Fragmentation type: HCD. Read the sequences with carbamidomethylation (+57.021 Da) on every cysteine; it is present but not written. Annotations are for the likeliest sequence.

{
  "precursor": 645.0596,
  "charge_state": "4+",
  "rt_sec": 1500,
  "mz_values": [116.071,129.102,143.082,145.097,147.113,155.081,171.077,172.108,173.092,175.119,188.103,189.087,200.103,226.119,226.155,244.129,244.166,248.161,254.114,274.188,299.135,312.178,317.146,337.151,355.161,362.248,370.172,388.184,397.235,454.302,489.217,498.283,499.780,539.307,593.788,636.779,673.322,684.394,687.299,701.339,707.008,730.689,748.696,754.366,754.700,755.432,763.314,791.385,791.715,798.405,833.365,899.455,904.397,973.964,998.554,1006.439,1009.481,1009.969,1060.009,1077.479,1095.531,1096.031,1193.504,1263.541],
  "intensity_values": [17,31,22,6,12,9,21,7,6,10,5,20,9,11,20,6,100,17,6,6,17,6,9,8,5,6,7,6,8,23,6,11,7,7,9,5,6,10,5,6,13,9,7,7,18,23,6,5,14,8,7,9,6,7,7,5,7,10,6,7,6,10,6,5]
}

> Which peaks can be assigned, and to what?
  129.102 y1-H2O
  143.082 AA internal
  145.097 AT-CO internal
  147.113 y1
  155.081 AT-H2O internal
  171.077 b2-H2O
  172.108 QA-CO internal
  173.092 AT internal
  189.087 b2
  200.103 QA internal
  226.155 y2-H2O
  244.129 DK internal
  244.166 y2
  299.135 b3-H2O
  317.146 b3
  370.172 b4-H2O
  388.184 b4
  454.302 y4
  499.780 y9++
  673.322 y19+++
  684.394 y6
  707.008 y20+++
  730.689 y21+++
  754.366 y22+++
  755.432 y7
  973.964 y18++
  998.554 y9
  1009.481 y19++
  1060.009 y20++
  1095.531 y21++
  1096.031 y21++ iso1

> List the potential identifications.
STQAATASSRNSCAADDKATEPLPK
How sure: 99%

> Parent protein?
Glycine amidinotransferase, mitochondrial (GATM, P50440), residues 38 to 62.

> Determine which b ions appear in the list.
b2, b3 and b4.